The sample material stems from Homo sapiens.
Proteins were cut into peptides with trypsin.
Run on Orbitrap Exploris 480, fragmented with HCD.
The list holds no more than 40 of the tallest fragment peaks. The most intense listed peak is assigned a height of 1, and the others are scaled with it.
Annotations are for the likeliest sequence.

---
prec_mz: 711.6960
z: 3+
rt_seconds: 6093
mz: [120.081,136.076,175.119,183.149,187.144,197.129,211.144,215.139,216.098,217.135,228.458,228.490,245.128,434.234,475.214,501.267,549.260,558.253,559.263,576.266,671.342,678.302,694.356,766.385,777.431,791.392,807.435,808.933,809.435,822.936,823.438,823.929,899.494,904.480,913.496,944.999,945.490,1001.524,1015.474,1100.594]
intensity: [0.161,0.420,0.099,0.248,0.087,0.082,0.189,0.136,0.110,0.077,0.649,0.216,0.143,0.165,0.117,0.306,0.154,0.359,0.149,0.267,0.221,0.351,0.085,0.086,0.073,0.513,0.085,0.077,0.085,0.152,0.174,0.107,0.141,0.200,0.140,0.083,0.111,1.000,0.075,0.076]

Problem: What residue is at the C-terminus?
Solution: Arginine, R.

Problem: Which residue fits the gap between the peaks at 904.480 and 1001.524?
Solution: Difference 97.044, in line with proline (P) (residue mass 97.053).

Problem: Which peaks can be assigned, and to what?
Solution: 136.08 (Y immonium), 175.12 (y1), 183.15 (PL-CO internal), 187.14 (LT-CO internal), 197.13 (VP internal), 211.14 (PL internal), 215.14 (LT internal), 216.10 (SGA internal), 245.13 (y2-NH3), 434.23 (y4), 475.21 (b4), 501.27 (y9²⁺), 549.26 (y5), 558.25 (b5-H2O), 576.27 (b5), 671.34 (b6-H2O), 678.30 (y6), 791.39 (y7), 904.48 (y8), 1001.52 (y9), 1015.47 (b10-H2O), 1100.59 (y10)

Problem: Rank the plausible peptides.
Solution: {"(-17.03)-QSYLTLESGAVPLLEDTASR": "99%"}

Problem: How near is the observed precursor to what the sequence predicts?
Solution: Compared with the calculated m/z (711.6952), the error amounts to +1.1 ppm.

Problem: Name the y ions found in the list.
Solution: y1, y4, y5, y6, y7, y8, y9 and y10.

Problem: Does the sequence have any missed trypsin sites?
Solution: Count: 0.